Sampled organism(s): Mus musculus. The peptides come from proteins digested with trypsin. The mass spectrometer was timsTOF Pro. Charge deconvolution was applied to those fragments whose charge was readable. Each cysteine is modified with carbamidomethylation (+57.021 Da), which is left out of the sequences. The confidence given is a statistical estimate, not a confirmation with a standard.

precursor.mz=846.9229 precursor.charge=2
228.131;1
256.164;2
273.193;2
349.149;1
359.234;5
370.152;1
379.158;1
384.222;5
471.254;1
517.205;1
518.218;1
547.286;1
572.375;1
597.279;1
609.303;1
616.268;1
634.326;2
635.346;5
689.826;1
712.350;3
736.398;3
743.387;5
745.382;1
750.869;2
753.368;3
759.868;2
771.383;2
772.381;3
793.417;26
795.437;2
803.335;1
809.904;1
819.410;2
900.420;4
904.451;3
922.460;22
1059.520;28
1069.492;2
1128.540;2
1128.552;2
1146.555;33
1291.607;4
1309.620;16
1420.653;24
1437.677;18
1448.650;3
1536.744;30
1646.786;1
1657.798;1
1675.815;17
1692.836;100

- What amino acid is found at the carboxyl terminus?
  That is arginine (R).

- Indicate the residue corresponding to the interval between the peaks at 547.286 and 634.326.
  The gap is 87.040, which matches serine (S), residue mass 87.032.

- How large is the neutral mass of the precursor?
  1691.831 Da, i.e. (m/z − 1.00728) × 2.

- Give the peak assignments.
  256.164 (b(3)) | 359.234 (y(3)) | 379.158 (internal QYS) | 384.222 (b(4)) | 471.254 (y(4)-NH3) | 517.205 (internal YSHE) | 547.286 (b(5)) | 634.326 (b(6)) | 635.346 (y(5)) | 736.398 (y(6)) | 743.387 (a(7)) | 750.869 (b(14)-H2O^2) | 753.368 (b(7)-H2O) | 759.868 (b(14)^2) | 771.383 (b(7)) | 793.417 (y(7)) | 809.904 (y(14)-NH3^2) | 900.420 (b(8)) | 904.451 (y(8)-H2O) | 922.460 (y(8)) | 1059.520 (y(9)) | 1128.540 (y(10)-H2O) | 1146.555 (y(10)) | 1291.607 (y(11)-H2O) | 1309.620 (y(11)) | 1420.653 (y(12)-NH3) | 1437.677 (y(12)) | 1536.744 (y(13)) | 1692.836 (prec)

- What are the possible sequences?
  GVVQYSHEGTFEAIR (99%)

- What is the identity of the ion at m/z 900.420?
  m/z 900.420: b(8), the first 8 residues (GVVQYSHE), charge 1+.

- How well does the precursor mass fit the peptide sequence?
  Calc. m/z 846.9206, error +2.7 ppm.

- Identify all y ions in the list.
  y3, y5, y6, y7, y8, y9, y10, y11, y12 and y13.

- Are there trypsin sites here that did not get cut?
  Count: 0.